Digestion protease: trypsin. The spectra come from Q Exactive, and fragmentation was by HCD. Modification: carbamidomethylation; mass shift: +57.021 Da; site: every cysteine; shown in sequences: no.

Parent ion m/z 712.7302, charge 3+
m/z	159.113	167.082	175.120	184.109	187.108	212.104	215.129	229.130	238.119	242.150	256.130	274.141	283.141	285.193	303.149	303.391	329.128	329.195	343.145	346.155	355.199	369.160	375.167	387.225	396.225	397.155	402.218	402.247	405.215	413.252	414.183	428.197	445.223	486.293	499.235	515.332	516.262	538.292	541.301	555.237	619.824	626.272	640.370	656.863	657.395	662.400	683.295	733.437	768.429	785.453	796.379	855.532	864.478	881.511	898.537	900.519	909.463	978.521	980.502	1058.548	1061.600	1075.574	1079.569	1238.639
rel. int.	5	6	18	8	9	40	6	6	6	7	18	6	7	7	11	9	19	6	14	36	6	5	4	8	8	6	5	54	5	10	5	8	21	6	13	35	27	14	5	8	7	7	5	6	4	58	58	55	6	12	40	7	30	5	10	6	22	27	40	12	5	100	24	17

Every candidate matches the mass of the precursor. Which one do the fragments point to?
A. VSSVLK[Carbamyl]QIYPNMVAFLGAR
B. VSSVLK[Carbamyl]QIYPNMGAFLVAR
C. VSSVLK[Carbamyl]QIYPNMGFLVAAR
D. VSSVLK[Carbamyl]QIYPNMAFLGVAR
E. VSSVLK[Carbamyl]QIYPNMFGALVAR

The answer is D, VSSVLK[Carbamyl]QIYPNMAFLGVAR. b and y ions matched to peaks: 16 for A, 16 for B, 16 for C, 18 for D and 16 for E.

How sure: fairly confident
Peak identities: [(175.120, "y_1"), (402.247, "y_4"), (515.332, "y_5"), (662.400, "y_6"), (733.437, "y_7"), (864.478, "y_8"), (978.521, "y_9"), (1075.574, "y_10"), (538.292, "y_10++"), (1238.639, "y_11"), (619.824, "y_11++"), (187.108, "b_2"), (274.141, "b_3"), (486.293, "b_5"), (657.395, "b_6"), (785.453, "b_7"), (898.537, "b_8"), (1061.600, "b_9"), (229.130, "y_2-NH3"), (1058.548, "y_10-NH3"), (256.130, "b_3-H2O"), (355.199, "b_4-H2O"), (640.370, "b_6-NH3"), (768.429, "b_7-NH3"), (881.511, "b_8-NH3"), (159.113, "a_2"), (184.109, "internal PN-CO"), (212.104, "internal PN"), (242.150, "internal QI"), (285.193, "internal LK[Carbamyl]"), (343.145, "internal PNM"), (375.167, "internal YPN"), (387.225, "internal SSVL"), (405.215, "internal QIY"), (413.252, "internal LK[Carbamyl]Q"), (414.183, "internal PNMA")]